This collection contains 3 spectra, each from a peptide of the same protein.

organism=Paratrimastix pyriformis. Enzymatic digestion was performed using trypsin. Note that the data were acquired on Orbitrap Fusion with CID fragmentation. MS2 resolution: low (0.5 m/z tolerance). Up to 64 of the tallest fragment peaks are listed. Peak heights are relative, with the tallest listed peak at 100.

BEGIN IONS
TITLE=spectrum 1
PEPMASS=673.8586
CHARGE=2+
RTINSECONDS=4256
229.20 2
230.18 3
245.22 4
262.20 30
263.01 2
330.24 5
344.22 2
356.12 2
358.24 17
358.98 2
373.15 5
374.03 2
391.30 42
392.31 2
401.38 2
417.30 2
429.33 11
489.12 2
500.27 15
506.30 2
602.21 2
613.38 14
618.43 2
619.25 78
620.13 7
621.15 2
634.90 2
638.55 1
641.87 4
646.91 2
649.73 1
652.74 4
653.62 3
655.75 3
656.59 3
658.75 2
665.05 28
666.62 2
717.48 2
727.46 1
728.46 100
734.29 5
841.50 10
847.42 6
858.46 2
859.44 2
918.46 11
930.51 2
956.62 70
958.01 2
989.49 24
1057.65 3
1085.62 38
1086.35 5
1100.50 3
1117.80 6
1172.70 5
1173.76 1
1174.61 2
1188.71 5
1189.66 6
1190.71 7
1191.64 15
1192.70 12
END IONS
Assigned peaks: 245.22 = y2-NH3 | 262.20 = y2 | 330.24 = a1 | 358.24 = b1 | 373.15 = y3-H2O | 391.30 = y3 | 392.31 = y3 M+1 | 401.38 = a2 | 429.33 = b2 | 500.27 = b3 | 506.30 = y4 | 602.21 = y5-NH3 | 613.38 = b4 | 619.25 = y5 | 620.13 = y5 M+1 | 665.05 = precursor-H2O++ | 728.46 = b5 | 734.29 = y6 | 841.50 = b6 | 847.42 = y7 | 918.46 = y8 | 956.62 = b7 | 989.49 = y9 | 1057.65 = a8 | 1085.62 = b8 | 1172.70 = b9 | 1173.76 = b9 M+1
Peptide call: [TMT6plex]-QAALDLDESR
Reliability: secure, 99%

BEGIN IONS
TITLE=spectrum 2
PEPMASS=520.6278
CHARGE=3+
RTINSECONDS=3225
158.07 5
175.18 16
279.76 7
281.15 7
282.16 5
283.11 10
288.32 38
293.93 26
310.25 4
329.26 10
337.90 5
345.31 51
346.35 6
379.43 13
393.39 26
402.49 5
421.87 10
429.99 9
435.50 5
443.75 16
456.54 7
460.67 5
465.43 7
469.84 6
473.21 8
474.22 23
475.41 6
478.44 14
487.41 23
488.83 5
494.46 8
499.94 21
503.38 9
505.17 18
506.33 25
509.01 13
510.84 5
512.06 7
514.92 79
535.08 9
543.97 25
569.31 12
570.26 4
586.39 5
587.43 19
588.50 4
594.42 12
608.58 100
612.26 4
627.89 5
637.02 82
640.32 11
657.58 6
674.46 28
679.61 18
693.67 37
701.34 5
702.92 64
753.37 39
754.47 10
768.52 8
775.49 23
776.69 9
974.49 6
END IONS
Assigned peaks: 175.18 = y1 | 288.32 = y2 | 293.93 = b3++ | 337.90 = y6++ | 345.31 = y3 | 379.43 = y7-H2O++ | 393.39 = b5++ | 474.22 = y4 | 475.41 = y4 M+1 | 478.44 = b7-H2O++ | 487.41 = b7++ | 514.92 = precursor-H2O+++ | 535.08 = b8-H2O++ | 569.31 = b3-NH3 or y5-H2O | 586.39 = b3 | 587.43 = y5 | 588.50 = y5 M+1 | 608.58 = b9++ | 627.89 = b10-H2O++ | 637.02 = b10++ | 657.58 = b4 | 674.46 = y6 | 693.67 = b11++ | 768.52 = b5-NH3 | 775.49 = y7 | 974.49 = y9
Peptide call: [TMT6plex]-RAEAQTSLEGLR
Reliability: secure, 99%

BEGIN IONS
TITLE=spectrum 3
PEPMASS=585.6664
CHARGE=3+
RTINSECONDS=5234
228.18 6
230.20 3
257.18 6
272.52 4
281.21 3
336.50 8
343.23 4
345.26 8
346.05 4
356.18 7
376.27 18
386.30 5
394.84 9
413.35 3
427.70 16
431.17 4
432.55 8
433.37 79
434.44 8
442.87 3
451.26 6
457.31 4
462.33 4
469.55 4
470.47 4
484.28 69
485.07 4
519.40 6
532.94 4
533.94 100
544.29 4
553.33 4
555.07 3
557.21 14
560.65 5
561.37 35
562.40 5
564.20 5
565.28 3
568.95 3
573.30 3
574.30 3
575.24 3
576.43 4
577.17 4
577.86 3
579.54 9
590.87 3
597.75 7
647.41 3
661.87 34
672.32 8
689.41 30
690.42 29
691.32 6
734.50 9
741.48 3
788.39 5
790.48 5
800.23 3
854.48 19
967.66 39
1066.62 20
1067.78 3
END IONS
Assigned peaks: 281.21 = y3++ | 345.26 = y4++ | 376.27 = y1 | 394.84 = y5++ | 413.35 = b2-H2O | 427.70 = b5++ | 433.37 = y2 | 434.44 = y2 M+1 | 484.28 = b6++ | 532.94 = y7++ | 533.94 = b7++ | 561.37 = y3 | 562.40 = y3 M+1 | 661.87 = b9++ | 672.32 = y4-NH3 | 689.41 = y4 | 854.48 = b5 | 967.66 = b6 | 1066.62 = b7 | 1067.78 = b7 M+1
Peptide call: [TMT6plex]-SNPYYIVQQGK[TMT6plex]
Reliability: secure, 99%

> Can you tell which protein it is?
Structural maintenance of chromosomes protein (PAPYR_1950, A0ABQ8UV10).

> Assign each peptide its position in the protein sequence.
SNPYYIVQQGK (151-161), QAALDLDESR (766-775), RAEAQTSLEGLR (843-854).

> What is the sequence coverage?
Coverage = 33/1380 residues = 2%.